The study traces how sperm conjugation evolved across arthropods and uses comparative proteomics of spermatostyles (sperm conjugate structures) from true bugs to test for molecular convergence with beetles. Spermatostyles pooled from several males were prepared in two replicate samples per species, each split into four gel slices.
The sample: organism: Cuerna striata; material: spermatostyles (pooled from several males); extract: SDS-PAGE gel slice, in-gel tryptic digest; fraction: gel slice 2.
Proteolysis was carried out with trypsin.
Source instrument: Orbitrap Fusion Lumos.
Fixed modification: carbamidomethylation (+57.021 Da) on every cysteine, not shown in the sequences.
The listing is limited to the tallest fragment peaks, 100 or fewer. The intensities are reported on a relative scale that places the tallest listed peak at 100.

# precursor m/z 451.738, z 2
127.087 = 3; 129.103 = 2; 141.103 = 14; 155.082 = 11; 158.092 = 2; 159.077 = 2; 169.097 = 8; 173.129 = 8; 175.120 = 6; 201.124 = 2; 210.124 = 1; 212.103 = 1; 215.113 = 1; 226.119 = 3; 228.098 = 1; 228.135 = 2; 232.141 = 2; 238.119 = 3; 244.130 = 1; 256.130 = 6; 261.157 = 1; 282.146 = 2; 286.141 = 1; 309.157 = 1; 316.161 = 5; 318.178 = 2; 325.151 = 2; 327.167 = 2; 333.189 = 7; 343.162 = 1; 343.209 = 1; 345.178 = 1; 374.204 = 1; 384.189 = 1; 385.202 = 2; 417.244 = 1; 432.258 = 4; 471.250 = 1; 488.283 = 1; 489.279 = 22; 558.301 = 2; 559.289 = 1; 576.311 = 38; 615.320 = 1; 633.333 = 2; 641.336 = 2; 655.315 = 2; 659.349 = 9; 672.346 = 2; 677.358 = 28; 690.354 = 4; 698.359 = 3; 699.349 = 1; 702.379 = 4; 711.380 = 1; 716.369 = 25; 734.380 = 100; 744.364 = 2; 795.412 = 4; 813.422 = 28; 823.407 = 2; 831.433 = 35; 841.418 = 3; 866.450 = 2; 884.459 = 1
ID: APGTSGVTGR (prob. 99%)
Modifications: none | Chemical formula: C36H63N13O14 | Calculated monoisotopic mass: 901.4617 Da | Matched intensity: 86% | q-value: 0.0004 | Precursor neutral mass: 901.461 Da
Explained peaks:
ion	m/z
internal PG-CO	127.087
a2	141.103
internal PG	155.082
y1-NH3	158.092
internal GT	159.077
b2	169.097
internal VT-CO	173.129
y1	175.120
internal VT	201.124
y2-NH3	215.113
b3	226.119
y2	232.141
internal PGT-H2O	238.119
internal SGV	244.130
internal PGT	256.130
b4-H2O	309.157
y3-NH3	316.161
b4	327.167
y3	333.189
internal PGTS	343.162
internal TSGV	345.178
y4	432.258
y5	489.279
y6-H2O	558.301
y6-NH3	559.289
y6	576.311
y7-H2O	659.349
y7	677.358
y8-H2O	716.369
y8	734.380
y9-H2O	813.422
y9	831.433